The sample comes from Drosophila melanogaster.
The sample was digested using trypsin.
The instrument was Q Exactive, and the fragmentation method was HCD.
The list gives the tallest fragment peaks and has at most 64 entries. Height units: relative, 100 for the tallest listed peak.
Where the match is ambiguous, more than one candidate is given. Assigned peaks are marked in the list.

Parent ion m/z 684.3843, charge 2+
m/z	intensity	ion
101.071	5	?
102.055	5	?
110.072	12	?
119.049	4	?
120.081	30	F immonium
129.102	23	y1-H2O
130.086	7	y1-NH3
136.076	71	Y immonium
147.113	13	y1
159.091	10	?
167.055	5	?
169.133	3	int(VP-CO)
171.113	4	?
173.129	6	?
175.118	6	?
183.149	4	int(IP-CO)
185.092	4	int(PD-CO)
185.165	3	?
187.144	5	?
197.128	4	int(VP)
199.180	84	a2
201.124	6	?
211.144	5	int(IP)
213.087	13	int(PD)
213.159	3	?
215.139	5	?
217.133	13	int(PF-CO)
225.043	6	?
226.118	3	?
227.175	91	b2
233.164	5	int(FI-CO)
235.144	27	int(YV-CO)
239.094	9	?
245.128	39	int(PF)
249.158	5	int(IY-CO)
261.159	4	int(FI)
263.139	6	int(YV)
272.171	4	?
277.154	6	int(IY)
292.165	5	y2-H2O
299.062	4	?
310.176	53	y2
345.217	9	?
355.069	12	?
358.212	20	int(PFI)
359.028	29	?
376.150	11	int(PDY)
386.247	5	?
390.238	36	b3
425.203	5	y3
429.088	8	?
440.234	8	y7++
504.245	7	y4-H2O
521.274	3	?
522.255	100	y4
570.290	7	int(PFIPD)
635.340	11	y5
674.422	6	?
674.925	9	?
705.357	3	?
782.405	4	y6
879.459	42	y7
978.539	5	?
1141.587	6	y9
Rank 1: LIYVPFIPDYK
ID confidence: 99%
Theoretical neutral mass: 1366.7537 Da; Intensity explained: 80%; Observed mass: 1366.754 Da